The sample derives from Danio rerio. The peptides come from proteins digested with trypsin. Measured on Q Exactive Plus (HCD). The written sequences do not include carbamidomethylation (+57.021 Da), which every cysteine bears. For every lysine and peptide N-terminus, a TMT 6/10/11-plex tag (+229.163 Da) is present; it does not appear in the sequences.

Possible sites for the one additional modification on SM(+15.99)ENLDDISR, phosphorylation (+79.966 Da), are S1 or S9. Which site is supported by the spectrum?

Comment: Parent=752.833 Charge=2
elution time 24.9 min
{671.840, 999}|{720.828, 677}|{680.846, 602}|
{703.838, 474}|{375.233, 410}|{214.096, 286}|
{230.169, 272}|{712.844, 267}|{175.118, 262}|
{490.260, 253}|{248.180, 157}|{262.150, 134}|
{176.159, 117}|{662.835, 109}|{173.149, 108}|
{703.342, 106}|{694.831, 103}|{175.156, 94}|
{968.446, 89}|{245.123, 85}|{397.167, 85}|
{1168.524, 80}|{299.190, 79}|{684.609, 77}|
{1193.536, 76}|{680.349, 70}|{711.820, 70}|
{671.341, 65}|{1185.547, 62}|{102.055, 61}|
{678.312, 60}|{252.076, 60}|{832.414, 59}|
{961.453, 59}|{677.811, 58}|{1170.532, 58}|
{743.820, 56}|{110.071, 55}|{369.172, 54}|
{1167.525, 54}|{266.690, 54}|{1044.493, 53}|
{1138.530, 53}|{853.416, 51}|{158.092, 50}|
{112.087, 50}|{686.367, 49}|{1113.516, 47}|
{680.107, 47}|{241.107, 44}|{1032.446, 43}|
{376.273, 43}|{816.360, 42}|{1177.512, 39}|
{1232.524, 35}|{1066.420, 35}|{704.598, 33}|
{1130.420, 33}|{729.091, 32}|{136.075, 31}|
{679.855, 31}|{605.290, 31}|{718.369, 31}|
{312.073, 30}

S1 carries the modification: S(+79.97)M(+15.99)ENLDDISR. Agreement with y2+ at 262.150, y3+ at 375.233 and y4+ at 490.260 is found for S1 but not for S9.

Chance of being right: 99%
Assigned peaks: 720.828 (precursor-CH4SO++) | 703.838 (precursor-H3PO4++) | 375.233 (y3+) | 230.169 (intact tag) | 175.118 (y1+) | 490.260 (y4+) | 262.150 (y2+) | 245.123 (y2-NH3+) | 397.167 (b1+) | 102.055 (imm. E) | 832.414 (y7+) | 961.453 (y8+) | 743.820 (precursor-H2O++) | 369.172 (a1+) | 1044.493 (y9-CH4SO+) | 158.092 (y1-NH3+) | 112.087 (imm. R-NH3) | 1032.446 (b7-H3PO4+) | 1066.420 (b7-CH4SO+) | 1130.420 (b7+) | 605.290 (y5+) | 718.369 (y6+)